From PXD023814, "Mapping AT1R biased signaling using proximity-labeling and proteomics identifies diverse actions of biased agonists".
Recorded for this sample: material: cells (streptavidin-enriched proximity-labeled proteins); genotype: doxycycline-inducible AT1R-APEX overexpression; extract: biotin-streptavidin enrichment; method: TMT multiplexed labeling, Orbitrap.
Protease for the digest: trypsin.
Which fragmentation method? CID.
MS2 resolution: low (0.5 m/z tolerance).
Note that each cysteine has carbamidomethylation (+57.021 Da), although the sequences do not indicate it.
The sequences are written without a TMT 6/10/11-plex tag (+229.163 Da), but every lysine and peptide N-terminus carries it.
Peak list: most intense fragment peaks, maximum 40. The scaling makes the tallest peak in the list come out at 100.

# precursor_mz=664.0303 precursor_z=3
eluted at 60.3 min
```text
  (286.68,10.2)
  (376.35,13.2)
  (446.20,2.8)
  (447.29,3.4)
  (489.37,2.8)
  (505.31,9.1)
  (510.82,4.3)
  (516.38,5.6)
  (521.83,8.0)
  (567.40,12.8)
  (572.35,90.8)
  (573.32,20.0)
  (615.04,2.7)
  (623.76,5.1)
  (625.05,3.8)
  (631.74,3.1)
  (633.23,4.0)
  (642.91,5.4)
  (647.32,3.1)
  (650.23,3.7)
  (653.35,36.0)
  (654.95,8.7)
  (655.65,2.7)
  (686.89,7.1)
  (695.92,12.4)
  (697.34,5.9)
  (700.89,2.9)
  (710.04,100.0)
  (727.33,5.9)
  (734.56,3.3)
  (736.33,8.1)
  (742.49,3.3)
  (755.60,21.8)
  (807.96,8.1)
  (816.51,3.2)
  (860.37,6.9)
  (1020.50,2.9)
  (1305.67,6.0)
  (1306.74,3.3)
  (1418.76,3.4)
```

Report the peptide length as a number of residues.
Residue count: 14.

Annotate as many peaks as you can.
y1 +K 376.35
y3 +PV 572.35
y3^2 286.68
y5 +GI 742.49
y9^2 631.74
b6 860.37
b7 +C 1020.50
b7^2 510.82
b8^2 +I 567.40
b9^2 +D 625.05
b10 +G 1305.67
b10^2 653.35
b11 +I 1418.76
b11^2 710.04
b13^2 +PV 807.96
b11-H2O^2 700.89
y3 isotope 573.32
b10 isotope 1306.74

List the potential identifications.
AADELMCIDGIPVK
Assignment confidence: firm, 99%
Not ruled out: none close

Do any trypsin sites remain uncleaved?
Zero.

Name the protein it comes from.
Membrane-associated guanylate kinase, WW and PDZ domain-containing protein 3 (MAGI3, Q5TCQ9), residues 769 to 782.

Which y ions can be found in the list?
y1, y3, y5 and y9.

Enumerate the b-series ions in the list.
b6, b7, b8, b9, b10, b11 and b13.